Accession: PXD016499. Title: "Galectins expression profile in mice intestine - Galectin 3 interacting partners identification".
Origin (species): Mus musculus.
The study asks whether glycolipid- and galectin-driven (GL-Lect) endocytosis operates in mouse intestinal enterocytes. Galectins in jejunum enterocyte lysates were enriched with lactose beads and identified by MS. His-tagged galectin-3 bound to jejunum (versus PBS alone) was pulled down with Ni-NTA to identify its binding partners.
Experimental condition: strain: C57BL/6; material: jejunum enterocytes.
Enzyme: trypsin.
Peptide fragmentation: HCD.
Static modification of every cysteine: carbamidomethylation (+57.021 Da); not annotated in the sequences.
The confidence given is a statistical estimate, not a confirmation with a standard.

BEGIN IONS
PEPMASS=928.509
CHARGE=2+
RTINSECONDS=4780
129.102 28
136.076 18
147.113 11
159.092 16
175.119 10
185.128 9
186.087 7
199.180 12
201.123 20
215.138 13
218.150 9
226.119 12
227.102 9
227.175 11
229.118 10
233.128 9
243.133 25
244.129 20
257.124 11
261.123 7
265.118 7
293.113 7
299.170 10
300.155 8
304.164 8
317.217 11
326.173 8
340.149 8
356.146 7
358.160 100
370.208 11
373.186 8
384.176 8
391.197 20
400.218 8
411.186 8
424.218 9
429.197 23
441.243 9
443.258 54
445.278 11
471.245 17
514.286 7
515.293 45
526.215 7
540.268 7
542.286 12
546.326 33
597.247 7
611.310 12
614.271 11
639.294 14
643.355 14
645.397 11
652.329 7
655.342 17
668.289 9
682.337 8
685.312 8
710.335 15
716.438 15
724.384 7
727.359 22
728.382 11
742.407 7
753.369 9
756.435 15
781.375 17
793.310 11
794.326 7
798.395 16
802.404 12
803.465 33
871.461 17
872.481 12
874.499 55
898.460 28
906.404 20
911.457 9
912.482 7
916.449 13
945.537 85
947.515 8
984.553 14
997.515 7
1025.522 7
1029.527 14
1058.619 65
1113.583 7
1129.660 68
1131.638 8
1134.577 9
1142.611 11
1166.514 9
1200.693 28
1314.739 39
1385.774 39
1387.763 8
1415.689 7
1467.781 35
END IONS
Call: LEDIANAALAASAVTQVAK
Confidence: very strong
Other possibilities: none in contention
Intensity explained: 55%
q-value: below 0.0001
Source protein: Sec1 family domain-containing protein 1 (Scfd1, Q8BRF7)
Residues: 124-142
Protein's organism: Mus musculus
Measured neutral mass: 1855.003 Da
Stretches of unproven order: L1-E2
Ions assigned: [(358.160, "b3+"), (945.537, "y10+"), (1129.660, "y12+"), (1058.619, "y11+"), (874.499, "y9+"), (1314.739, "y14+"), (1385.774, "y15+"), (803.465, "y8+"), (546.326, "y5+"), (1200.693, "y13+"), (129.102, "y1-H2O+"), (243.133, "b2+"), (429.197, "internal EDIA"), (727.359, "b7+"), (201.123, "y2-NH3+"), (781.375, "b8-NH3+"), (471.245, "b4+"), (798.395, "b8+"), (716.438, "y7+"), (710.335, "b7-NH3+"), (639.294, "b6-NH3+"), (215.138, "a2+"), (542.286, "b5+"), (445.278, "y4+"), (370.208, "internal IANA"), (147.113, "y1+"), (317.217, "y3+"), (645.397, "y6+"), (257.124, "internal ANA"), (229.118, "internal DI"), (299.170, "internal IAN"), (185.128, "internal IA"), (218.150, "y2+"), (400.218, "internal AVTQ"), (340.149, "b3-H2O+"), (300.155, "internal DIA"), (514.286, "a5+"), (186.087, "internal AN")]
Likely also present: DKFPEVIINFPDPAQK (2+), giving b2+ 244.129, b3+ 391.197, y6+ 655.342, y8+ 916.449, y13+ 1467.781